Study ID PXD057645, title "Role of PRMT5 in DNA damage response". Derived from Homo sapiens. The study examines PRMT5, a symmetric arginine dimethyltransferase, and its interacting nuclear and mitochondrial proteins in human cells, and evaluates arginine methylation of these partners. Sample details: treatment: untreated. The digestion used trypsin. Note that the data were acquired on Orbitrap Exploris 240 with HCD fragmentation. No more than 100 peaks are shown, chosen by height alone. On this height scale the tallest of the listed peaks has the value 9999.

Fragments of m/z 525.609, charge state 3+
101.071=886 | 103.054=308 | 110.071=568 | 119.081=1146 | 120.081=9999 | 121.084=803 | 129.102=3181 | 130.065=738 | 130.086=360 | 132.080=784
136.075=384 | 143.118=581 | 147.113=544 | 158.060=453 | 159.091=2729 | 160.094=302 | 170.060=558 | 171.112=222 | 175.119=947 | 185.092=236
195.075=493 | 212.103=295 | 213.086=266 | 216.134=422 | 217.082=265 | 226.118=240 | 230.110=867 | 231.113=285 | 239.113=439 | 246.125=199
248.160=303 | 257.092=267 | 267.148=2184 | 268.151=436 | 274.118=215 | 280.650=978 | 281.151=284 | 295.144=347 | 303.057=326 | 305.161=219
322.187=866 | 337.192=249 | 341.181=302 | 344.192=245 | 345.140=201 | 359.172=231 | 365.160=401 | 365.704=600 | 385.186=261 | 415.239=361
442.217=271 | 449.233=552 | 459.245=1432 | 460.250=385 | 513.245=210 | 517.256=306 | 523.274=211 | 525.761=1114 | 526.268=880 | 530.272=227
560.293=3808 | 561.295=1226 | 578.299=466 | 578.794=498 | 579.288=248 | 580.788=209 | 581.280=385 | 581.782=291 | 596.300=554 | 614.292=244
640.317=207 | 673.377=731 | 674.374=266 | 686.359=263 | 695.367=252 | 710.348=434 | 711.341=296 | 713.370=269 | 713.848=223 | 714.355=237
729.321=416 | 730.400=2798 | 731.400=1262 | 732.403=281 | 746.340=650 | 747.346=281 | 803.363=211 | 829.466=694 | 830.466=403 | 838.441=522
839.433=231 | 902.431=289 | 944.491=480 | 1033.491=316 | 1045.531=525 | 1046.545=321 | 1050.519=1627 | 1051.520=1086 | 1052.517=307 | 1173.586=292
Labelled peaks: 175.12: y1 +R, 322.19: y2 +F, 459.25: y3 +H, 560.29: y4 +T, 280.65: y4 2+, 673.38: y5 +I, 337.19: y5 2+, 730.40: y6 +G, 365.70: y6 2+, 829.47: y7 +V, 415.24: y7 2+, 944.49: y8 +D, 1045.53: y9 +T, 523.27: y9 2+, 274.12: b2 +WS, 530.27: b4 +KQ, 746.34: b6 +TD, 902.43: b8 +VG, 305.16: y2-NH3, 442.22: y3-NH3, 713.37: y6-NH3, 578.30: y10-H2O 2+, 578.79: y10-NH3 2+, 686.36: y12-NH3 2+, 385.19: b3-NH3, 513.25: b4-NH3, 614.29: b5-NH3, 729.32: b6-NH3, 365.16: b6-NH3 2+, 246.13: a2, 143.12: internal GI-CO, 171.11: internal GI, 216.13: internal SK, 217.08: internal TD, 239.11: internal TH, 344.19: internal SKQ, 345.14: internal QTD, 101.07: immonium Q, 110.07: immonium H, 120.08: immonium F, 159.09: immonium W, 121.08: immonium F isotope, 160.09: immonium W isotope, 281.15: y4 2+ isotope, 460.25: y3 isotope, 561.30: y4 isotope, 674.37: y5 isotope, 731.40: y6 isotope, 732.40: y6 2nd isotope, 747.35: b6 isotope, 830.47: y7 isotope
Call: WSKQTDVGITHFR
Reliability: 99%
Modifications: none | Theoretical neutral mass: 1573.8001 Da | Matched intensity: 61% | Cleavages seen: 10 of 12 | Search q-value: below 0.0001 | Protein's organism: Homo sapiens | Measured neutral mass: 1573.805 Da | Residues the ladder does not order: W1-S2, K3-Q4